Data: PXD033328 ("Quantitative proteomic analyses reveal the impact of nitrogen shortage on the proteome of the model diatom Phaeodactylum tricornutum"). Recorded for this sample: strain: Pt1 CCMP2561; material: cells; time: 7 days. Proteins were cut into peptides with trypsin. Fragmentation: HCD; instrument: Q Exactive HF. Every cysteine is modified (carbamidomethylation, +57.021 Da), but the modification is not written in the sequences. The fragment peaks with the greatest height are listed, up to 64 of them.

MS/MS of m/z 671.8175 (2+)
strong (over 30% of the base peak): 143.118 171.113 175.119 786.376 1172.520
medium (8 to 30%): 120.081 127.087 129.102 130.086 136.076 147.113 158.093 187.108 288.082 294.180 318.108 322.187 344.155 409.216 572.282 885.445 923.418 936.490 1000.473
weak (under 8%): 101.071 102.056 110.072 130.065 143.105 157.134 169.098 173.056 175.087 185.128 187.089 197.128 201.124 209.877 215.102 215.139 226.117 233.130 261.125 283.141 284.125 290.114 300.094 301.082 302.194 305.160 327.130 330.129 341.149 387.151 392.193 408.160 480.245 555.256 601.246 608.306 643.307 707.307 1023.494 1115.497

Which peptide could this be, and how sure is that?
- AVGDDVDVYSFR - 99%

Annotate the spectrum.
175.119 y(1), 322.187 y(2), 409.216 y(3), 572.282 y(4), 786.376 y(6), 885.445 y(7), 1000.473 y(8), 1115.497 y(9), 1172.520 y(10), 171.113 b(2), 158.093 y(1)-17, 305.160 y(2)-17, 392.193 y(3)-17, 555.256 y(4)-17, 143.118 a(2), 173.056 int(GD), 187.108 int(DV-28), 215.102 int(DV), 288.082 int(GDD), 330.129 int(DDV), 387.151 int(VGDD), 120.081 imm F, 136.076 imm Y

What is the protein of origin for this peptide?
Thioredoxin domain-containing protein (PTTT1_LOCUS42980, A0A8J9TVJ6), residues 65 to 76.